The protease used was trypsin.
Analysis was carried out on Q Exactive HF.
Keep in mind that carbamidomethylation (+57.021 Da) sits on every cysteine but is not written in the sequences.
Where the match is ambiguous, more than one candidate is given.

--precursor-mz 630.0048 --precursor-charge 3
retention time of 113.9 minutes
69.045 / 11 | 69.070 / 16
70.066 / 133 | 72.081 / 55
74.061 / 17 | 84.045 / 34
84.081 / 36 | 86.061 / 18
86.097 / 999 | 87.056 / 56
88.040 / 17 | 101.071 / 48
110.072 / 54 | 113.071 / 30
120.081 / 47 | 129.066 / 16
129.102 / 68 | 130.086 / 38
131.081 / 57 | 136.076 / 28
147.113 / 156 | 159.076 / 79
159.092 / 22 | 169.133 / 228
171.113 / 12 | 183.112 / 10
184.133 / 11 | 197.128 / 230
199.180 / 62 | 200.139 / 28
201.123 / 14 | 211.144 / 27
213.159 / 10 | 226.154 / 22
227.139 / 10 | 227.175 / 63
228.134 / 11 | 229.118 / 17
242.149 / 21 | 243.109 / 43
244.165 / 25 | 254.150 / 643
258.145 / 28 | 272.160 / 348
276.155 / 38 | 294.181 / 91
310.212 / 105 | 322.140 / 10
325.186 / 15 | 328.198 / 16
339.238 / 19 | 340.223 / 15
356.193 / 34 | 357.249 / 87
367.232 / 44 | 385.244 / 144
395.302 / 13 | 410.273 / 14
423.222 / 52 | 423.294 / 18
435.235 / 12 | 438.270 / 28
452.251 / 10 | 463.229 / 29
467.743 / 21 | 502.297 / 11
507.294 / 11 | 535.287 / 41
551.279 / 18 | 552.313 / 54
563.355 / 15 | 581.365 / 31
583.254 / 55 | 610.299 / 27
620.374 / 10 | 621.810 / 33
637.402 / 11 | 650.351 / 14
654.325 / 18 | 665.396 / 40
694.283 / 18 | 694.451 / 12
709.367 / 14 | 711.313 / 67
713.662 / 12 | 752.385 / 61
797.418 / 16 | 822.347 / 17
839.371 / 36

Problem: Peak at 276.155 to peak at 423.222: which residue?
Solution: The gap is 147.067, which matches phenylalanine (F), residue mass 147.068.

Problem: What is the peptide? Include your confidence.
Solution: GTILPVLGANIQQCFEK, probability 99%

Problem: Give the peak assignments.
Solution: 147.113 is y1, 74.061 is y1²⁺, 276.155 is y2, 423.222 is y3, 583.254 is y4, 711.313 is y5, 839.371 is y6, 654.325 is y11²⁺, 752.385 is y13²⁺, 159.076 is b2, 272.160 is b3, 385.244 is b4, 581.365 is b6, 694.451 is b7, 129.102 is y1-H2O, 130.086 is y1-NH3, 258.145 is y2-H2O, 694.283 is y5-NH3, 822.347 is y6-NH3, 254.150 is b3-H2O, 367.232 is b4-H2O, 563.355 is b6-H2O, 131.081 is a2, 244.165 is a3, 357.249 is a4, 129.066 is int(GA), 169.133 is int(PV-CO), 171.113 is int(LG), 197.128 is int(PV), 199.180 is int(IL-CO), 200.139 is int(NI-CO), 211.144 is int(LP), 213.159 is int(VL), 227.175 is int(IL), 228.134 is int(NI), 242.149 is int(IQ), 243.109 is int(GAN), 310.212 is int(LPV), 356.193 is int(NIQ), 423.294 is int(ILPV), 438.270 is int(PVLGA), 552.313 is int(PVLGAN), 70.066 is imm(P), 72.081 is imm(V), 84.045 is imm(E-H2O), 84.081 is imm(K-NH3), 86.097 is imm(L/I), 87.056 is imm(N), 101.071 is imm(Q), 120.081 is imm(F)

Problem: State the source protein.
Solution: NAD-specific glutamate dehydrogenase (CNAG_00879, J9VU39), residues 605 to 621.

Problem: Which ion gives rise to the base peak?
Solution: m/z 86.097, ion imm(L/I), the immonium ion of leucine or isoleucine.

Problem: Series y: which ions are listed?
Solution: y1, y2, y3, y4, y5, y6, y11 and y13.